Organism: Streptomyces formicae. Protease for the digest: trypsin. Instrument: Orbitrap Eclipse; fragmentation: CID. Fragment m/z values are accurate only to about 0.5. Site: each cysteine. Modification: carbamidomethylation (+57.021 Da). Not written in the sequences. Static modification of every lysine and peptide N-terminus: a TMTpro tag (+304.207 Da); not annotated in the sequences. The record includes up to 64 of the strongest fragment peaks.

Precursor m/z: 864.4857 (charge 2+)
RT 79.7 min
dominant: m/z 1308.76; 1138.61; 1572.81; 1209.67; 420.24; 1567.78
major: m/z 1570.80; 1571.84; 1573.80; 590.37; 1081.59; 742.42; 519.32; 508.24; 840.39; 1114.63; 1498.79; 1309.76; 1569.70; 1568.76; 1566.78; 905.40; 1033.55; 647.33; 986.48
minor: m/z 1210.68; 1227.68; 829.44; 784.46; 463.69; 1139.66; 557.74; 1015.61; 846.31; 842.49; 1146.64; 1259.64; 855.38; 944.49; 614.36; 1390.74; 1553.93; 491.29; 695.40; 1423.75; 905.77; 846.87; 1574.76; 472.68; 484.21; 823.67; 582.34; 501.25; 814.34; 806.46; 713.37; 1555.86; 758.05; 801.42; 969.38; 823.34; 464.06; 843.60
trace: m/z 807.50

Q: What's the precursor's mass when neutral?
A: In daltons, 1726.957, from (m/z − 1.00728) × 2.

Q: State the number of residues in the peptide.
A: Peptide length = 13 residues.

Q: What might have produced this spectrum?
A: DVAGPTVAVLYYR
How sure: confident, 99%

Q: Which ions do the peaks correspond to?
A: 420.24 b1; 484.21 y3-NH3; 491.29 a2; 519.32 b2; 590.37 b3; 614.36 y4; 647.33 b4; 695.40 y5-H2O; 713.37 y5; 784.46 y6; 855.38 precursor-H2O²⁺; 944.49 b7; 1015.61 b8; 1081.59 y9; 1114.63 b9; 1138.61 y10; 1139.66 y10+i; 1209.67 y11; 1210.68 y11+i; 1227.68 b10; 1308.76 y12; 1309.76 y12+i; 1390.74 b11; 1553.93 b12

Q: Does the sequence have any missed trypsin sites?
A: No missed cleavages.

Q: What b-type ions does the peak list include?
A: b1, b2, b3, b4, b7, b8, b9, b10, b11 and b12.

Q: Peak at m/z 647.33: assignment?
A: The ion b4 gives the peak at m/z 647.33; it corresponds to the first 4 residues (DVAG), charge 1+.

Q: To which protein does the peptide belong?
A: CobN component of cobalt chelatase involved in B12 biosynthesis (KY5_6081c, A0A291QHA5), residues 212 to 224.